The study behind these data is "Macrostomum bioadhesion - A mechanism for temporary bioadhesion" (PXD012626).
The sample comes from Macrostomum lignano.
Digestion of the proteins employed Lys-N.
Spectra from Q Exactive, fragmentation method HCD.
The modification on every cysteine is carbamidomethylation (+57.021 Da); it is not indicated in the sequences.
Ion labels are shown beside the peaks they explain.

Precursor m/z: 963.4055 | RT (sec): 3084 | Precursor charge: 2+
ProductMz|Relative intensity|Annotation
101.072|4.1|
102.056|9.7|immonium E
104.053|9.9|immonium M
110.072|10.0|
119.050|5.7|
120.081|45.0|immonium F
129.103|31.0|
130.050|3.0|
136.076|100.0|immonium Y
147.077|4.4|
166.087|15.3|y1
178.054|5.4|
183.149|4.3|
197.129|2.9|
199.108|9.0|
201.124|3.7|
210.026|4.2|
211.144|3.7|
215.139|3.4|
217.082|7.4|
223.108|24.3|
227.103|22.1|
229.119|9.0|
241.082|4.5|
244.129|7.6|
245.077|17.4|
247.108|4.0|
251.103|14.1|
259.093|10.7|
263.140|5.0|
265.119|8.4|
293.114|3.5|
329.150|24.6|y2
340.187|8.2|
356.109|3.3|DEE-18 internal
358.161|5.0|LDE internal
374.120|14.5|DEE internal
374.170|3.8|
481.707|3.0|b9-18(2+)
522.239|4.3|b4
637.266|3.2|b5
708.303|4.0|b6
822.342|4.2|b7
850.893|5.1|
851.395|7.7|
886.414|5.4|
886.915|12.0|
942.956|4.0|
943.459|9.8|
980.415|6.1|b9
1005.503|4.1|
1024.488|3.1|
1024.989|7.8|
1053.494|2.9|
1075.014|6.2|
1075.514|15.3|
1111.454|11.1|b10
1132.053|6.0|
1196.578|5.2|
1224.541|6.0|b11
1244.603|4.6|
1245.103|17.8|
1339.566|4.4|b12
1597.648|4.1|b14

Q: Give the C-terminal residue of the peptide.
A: Residue: phenylalanine (F).

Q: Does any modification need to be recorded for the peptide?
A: No, there is none to report.

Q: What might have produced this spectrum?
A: KMFDDANTGMLDEEYF
Confidence: very strong
Not ruled out: n/a